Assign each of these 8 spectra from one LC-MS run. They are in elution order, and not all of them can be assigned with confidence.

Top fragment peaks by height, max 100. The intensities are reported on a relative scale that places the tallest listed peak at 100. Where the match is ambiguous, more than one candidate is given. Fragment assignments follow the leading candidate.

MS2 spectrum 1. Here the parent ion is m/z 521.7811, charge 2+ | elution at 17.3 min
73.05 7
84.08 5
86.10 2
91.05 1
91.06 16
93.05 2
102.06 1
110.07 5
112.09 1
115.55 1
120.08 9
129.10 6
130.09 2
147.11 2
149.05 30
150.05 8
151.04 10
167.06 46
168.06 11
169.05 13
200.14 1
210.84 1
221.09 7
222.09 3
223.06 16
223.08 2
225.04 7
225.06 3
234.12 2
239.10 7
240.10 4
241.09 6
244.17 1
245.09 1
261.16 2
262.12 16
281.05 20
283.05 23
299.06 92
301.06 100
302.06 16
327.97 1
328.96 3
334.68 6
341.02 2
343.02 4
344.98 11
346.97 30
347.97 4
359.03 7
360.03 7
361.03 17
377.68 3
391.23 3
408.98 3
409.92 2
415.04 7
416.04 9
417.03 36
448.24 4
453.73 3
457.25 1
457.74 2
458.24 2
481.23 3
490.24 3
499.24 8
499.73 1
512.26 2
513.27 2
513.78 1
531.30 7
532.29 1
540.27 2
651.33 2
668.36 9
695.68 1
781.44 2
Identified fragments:
84.08,Imm-K-NH3
86.10,Imm-L/I
110.07,Imm-H
112.09,Imm-R-NH3
120.08,Imm-F
129.10,y1-H2O
130.09,y1-NH3
147.11,y1
234.12,a2
245.09,b2-NH3
262.12,b2
334.68,y5 2+
391.23,y6 2+
448.24,y7 2+
512.26,b4
513.27,precursor-NH3 2+
531.30,y4
651.33,y5-NH3
668.36,y5
781.44,y6
Best match: FNIHNNRK [0.75]

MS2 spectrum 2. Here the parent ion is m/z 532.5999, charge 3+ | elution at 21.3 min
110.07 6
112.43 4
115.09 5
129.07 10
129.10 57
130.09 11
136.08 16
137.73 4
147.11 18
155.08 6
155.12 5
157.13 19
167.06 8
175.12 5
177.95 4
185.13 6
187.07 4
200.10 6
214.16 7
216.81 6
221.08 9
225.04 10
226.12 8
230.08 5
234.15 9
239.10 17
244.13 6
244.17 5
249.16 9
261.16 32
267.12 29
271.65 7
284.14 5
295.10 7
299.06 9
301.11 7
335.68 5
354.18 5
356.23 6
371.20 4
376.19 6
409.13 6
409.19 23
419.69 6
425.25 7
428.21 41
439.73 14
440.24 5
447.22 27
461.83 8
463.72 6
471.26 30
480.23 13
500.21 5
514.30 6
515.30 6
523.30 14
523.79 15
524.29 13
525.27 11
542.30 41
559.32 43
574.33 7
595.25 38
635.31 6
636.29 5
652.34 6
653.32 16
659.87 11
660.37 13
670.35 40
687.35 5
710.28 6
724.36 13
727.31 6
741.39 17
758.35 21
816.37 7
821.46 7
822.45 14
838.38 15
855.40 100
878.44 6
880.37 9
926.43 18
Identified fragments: none made
Best match: none found

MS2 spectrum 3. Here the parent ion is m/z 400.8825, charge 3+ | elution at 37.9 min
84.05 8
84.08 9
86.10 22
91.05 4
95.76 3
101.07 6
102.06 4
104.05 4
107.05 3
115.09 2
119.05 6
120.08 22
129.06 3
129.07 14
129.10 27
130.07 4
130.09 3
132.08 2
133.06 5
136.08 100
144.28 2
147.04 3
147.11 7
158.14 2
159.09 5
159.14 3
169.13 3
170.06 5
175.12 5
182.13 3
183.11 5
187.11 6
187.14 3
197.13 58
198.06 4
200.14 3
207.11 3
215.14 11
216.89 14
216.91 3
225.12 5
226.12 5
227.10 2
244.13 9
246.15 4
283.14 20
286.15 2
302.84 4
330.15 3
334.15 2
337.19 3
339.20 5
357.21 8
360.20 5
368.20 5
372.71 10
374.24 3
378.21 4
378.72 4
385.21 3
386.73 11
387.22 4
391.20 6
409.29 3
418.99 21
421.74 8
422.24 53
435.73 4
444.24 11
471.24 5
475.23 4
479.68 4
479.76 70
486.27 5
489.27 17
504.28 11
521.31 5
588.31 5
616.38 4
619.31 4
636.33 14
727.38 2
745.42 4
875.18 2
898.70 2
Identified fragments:
84.05,Imm-E-H2O
86.10,Imm-L/I
102.06,a1
215.14,a2
225.12,b2-H2O
360.20,y3
372.71,y6 2+
422.24,y7 2+
471.24,y8-NH3 2+
475.23,y4
479.76,y8 2+
588.31,y5
727.38,y6-NH3
Best match: EIDVRIDRNA [0.50]; alternatively EIDVRLDRNA [0.50]

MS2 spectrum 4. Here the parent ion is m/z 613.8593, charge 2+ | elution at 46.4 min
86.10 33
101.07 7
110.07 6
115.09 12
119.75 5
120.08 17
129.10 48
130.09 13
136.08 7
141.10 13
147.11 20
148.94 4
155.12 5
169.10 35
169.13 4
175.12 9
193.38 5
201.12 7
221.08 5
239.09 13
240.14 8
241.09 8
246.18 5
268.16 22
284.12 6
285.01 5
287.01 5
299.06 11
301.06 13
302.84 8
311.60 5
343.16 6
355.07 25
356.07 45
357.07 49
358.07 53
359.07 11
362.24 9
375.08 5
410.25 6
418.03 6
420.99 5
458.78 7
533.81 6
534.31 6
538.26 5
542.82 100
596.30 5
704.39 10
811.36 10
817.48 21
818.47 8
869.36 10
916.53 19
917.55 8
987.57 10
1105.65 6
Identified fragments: none made
Best match: unassigned

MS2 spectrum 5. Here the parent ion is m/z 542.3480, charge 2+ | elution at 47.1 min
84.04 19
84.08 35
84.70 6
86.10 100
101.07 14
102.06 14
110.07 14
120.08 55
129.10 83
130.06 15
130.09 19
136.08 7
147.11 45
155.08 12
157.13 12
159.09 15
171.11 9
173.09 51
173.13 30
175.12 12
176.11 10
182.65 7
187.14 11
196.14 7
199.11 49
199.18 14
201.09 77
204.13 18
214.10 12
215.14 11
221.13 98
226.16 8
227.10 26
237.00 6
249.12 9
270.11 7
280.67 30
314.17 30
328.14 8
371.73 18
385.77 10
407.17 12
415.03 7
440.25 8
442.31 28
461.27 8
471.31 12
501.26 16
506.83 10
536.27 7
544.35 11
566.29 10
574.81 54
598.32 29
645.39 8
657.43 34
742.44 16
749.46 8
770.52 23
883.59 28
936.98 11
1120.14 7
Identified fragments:
84.04,Imm-E-H2O
84.08,Imm-K-NH3
86.10,Imm-L/I
101.07,Imm-Q
102.06,Imm-E
129.10,y1-H2O
130.09,y1-NH3
147.11,y1
173.09,a2
201.09,b2
314.17,b3
385.77,y6 2+
442.31,y7 2+
506.83,y8 2+
544.35,y4
657.43,y5
770.52,y6
883.59,y7
Best match: AELLLRLQK [0.90]
Matched intensity: 46%
Bonds covered: 6 of 8

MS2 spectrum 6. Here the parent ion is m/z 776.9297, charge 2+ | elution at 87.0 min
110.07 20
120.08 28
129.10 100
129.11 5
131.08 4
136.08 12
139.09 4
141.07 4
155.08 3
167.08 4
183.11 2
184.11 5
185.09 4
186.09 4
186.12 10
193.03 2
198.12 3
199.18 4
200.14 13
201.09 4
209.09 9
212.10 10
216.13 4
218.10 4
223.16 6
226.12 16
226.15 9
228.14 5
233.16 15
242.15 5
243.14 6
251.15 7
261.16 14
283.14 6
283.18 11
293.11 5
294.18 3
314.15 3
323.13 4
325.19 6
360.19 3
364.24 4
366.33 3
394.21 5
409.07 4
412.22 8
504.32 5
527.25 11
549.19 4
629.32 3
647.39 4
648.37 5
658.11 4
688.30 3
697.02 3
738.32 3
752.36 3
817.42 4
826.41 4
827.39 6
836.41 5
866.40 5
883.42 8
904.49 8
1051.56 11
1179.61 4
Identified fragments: none made
Best match: no peptide assigned

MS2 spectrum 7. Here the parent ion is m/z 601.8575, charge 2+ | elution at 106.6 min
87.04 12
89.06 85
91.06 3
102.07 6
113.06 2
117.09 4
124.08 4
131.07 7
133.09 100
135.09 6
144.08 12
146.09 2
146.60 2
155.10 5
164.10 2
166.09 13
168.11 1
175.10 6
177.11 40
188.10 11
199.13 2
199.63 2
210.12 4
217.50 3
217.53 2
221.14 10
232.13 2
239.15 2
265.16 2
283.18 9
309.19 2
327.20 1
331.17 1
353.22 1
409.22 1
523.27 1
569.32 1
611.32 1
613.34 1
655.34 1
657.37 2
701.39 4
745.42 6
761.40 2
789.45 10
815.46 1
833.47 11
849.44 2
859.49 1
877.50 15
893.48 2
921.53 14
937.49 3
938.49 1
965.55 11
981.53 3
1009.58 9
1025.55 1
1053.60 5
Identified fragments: none made
Best match: none found

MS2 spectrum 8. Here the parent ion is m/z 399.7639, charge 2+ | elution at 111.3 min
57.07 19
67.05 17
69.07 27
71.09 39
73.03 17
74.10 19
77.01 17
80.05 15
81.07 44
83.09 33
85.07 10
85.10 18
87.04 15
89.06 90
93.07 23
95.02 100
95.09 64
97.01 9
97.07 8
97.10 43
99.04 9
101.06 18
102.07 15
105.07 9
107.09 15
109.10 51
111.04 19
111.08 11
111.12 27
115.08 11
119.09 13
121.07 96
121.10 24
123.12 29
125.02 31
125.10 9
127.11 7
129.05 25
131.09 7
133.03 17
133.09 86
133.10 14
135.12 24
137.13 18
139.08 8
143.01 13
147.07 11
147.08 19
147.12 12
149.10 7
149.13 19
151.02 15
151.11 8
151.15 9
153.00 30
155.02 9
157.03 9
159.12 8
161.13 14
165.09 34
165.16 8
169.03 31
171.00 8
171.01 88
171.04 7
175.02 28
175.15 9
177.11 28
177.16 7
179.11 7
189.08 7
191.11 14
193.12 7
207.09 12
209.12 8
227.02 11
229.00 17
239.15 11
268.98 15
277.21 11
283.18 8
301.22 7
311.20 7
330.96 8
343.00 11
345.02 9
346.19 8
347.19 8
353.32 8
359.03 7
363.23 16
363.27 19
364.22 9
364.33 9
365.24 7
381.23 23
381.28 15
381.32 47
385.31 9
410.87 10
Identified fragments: none made
Best match: no confident match

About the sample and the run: Organism(s): Mus musculus. The sample: strain: NRAS-mutated mouse melanoma cells; material: cultured melanoma cells; medium: HAM F-12 with 10% fetal bovine serum; extract: anti-ARAF immunoprecipitation, on-bead tryptic digest. Proteins were proteolysed with trypsin. Run on Q Exactive HF-X, fragmented with HCD.